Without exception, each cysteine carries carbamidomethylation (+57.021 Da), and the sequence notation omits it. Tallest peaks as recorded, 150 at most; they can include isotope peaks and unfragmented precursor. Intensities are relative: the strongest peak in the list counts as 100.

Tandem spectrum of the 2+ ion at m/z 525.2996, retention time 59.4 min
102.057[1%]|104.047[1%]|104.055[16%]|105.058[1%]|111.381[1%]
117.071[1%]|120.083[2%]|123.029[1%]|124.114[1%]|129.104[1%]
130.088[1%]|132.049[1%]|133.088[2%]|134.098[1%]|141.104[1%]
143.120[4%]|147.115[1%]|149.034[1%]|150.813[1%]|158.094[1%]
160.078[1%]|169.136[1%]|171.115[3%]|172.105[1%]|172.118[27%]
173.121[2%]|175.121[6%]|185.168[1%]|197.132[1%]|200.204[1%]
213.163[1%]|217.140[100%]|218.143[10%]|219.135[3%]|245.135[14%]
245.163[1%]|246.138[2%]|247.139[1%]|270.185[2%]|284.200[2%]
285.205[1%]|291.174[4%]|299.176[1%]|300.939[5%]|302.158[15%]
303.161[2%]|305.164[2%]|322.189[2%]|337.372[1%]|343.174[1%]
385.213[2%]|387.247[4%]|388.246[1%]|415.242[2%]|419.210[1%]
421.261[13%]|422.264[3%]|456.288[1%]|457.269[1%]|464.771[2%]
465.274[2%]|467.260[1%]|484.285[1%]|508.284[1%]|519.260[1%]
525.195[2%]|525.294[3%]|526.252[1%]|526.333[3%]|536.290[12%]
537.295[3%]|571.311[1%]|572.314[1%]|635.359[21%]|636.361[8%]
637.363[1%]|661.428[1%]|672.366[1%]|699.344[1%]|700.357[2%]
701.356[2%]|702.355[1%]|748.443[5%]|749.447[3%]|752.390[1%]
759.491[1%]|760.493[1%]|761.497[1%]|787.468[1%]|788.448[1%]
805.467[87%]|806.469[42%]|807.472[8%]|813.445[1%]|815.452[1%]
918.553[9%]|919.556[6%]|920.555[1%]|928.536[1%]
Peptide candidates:
* MIGLVDVFR, 99%
Modifications: none
Elemental formula: C48H80N12O12S
Precursor mass error: +10.2 ppm
Share of listed intensity explained: 82%
Backbone bonds with an ion: 8 of 8
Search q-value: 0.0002
Measured neutral mass: 1048.585 Da
Annotated peaks: Imm-M at 104.055, Imm-M iso1 at 105.058, Imm-F at 120.083, internal-IG-CO at 143.120, y1-NH3+ at 158.094, internal-IG at 171.115, y1+ at 175.121, internal-LV-CO at 185.168, internal-LV at 213.163, a2+ at 217.140, a2+ iso1 at 218.143, b2+ at 245.135, b2+ iso1 at 246.138, b2+ iso2 at 247.139, internal-GLV at 270.185, internal-IGL at 284.200, internal-IGL iso1 at 285.205, b3+ at 302.158, b3+ iso1 at 303.161, y2-NH3+ at 305.164, y2+ at 322.189, internal-GLVD at 385.213, a4+ at 387.247, b4+ at 415.242, y3+ at 421.261, y3+ iso1 at 422.264, y4-NH3+ at 519.260, y4+ at 536.290, y4+ iso1 at 537.295, y5+ at 635.359, y5+ iso1 at 636.361, y5+ iso2 at 637.363, y6+ at 748.443, y6+ iso1 at 749.447, y7-NH3+ at 788.448, y7+ at 805.467, y7+ iso1 at 806.469, y7+ iso2 at 807.472, y8+ at 918.553, y8+ iso1 at 919.556, y8+ iso2 at 920.555

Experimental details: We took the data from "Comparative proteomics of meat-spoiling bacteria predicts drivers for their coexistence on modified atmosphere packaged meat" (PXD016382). Recorded for this sample: material: bacterial cells; medium: meat simulation medium; time: exponential growth phase. The digestion used trypsin. Instrument: Q Exactive HF-X, HCD.